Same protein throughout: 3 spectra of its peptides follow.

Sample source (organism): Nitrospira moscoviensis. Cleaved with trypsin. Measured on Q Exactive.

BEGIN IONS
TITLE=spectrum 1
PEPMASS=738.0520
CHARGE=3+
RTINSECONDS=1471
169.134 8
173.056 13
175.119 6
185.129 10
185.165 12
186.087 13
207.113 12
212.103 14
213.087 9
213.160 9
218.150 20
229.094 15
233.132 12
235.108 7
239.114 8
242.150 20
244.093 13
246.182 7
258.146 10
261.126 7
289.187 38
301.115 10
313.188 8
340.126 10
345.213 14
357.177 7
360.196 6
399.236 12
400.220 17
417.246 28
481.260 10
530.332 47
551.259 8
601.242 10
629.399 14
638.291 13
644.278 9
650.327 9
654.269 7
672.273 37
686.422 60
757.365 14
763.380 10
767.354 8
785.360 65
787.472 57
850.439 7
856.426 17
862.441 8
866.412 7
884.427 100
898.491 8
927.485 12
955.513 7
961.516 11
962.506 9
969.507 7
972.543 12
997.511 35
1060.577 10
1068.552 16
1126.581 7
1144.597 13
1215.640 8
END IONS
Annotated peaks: {"218.150": "y2", "289.187": "y3", "417.246": "y4", "530.332": "y5", "629.399": "y6", "686.422": "y7", "787.472": "y8", "972.543": "y10", "1144.597": "y12", "1215.640": "y13", "235.108": "b2", "601.242": "b6", "672.273": "b7", "785.360": "b8", "884.427": "b9", "997.511": "b10", "1068.552": "b11", "399.236": "y4-H2O", "400.220": "y4-NH3", "1126.581": "y12-H2O", "654.269": "b7-H2O", "767.354": "b8-H2O", "866.412": "b9-H2O", "207.113": "a2", "644.278": "a7", "757.365": "a8", "173.056": "int GD", "185.129": "int AL", "185.165": "int LV-CO", "186.087": "int GQ", "213.160": "int LV", "242.150": "int LQ", "244.093": "int AGD", "258.146": "int TGV", "301.115": "int DGQ", "313.188": "int LQA", "357.177": "int IAGD"}
Proposed sequence: FSGGDHALVIAGDGQTGVLQAAK
Chance of being right: 0.99
Alternatives: none close

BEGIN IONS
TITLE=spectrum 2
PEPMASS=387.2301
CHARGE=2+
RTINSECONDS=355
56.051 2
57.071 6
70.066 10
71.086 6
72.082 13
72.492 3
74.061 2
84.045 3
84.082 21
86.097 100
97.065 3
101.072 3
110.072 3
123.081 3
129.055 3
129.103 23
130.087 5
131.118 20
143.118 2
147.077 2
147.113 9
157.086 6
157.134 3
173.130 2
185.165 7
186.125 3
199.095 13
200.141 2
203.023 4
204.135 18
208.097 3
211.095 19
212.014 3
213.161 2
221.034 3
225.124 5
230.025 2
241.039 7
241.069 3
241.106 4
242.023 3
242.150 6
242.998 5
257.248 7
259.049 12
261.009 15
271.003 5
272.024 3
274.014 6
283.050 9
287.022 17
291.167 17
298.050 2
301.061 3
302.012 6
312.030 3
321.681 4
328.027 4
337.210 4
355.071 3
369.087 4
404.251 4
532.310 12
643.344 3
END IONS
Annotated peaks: {"147.113": "y1", "204.135": "y2", "291.167": "y3", "404.251": "y4", "532.310": "y6", "242.150": "b2", "129.103": "y1-H2O", "130.087": "y1-NH3", "186.125": "y2-H2O", "643.344": "y7-NH3", "321.681": "y7-H2O++", "225.124": "b2-NH3", "84.045": "immonium Q-NH3", "84.082": "immonium K-NH3", "86.097": "immonium L/I", "101.072": "immonium Q"}
Proposed sequence: LQGALSGK
Chance of being right: 0.99
Alternatives: none close

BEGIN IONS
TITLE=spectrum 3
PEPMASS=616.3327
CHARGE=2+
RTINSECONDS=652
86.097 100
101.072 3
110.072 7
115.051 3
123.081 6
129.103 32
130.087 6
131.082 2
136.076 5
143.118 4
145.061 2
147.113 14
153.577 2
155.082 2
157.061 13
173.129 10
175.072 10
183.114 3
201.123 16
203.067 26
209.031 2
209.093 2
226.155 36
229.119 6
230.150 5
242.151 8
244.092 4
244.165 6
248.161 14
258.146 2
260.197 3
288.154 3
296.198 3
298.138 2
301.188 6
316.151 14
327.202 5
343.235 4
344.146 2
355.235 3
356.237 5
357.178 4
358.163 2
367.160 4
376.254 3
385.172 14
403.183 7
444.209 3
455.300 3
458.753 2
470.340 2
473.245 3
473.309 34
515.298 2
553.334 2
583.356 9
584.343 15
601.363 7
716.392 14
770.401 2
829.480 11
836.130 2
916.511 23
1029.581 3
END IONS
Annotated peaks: {"147.113": "y1", "248.161": "y2", "376.254": "y3", "473.309": "y4", "601.363": "y5", "301.188": "y5++", "716.392": "y6", "829.480": "y7", "916.511": "y8", "458.753": "y8++", "515.298": "y9++", "203.067": "b2", "316.151": "b3", "403.183": "b4", "129.103": "y1-H2O", "130.087": "y1-NH3", "230.150": "y2-H2O", "455.300": "y4-H2O", "583.356": "y5-H2O", "584.343": "y5-NH3", "298.138": "b3-H2O", "385.172": "b4-H2O", "175.072": "a2", "288.154": "a3", "173.129": "int LS-CO", "183.114": "int LS-H2O", "201.123": "int LS", "226.155": "int PK", "229.119": "int DL", "244.092": "int DQ", "327.202": "int PKT", "357.178": "int LDQ", "444.209": "int SLDQ", "86.097": "immonium L/I", "101.072": "immonium Q"}
Proposed sequence: SDLSLDQPKTK
Chance of being right: 0.99
Alternatives: none close

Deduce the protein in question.
Large ribosomal subunit protein uL4 (rplD, A0A0K2G9L7).

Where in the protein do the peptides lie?
LQGALSGK (110-117), SDLSLDQPKTK (127-137), FSGGDHALVIAGDGQTGVLQAAK (146-168).

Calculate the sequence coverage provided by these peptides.
The covered part amounts to 42 of 207 residues (20%).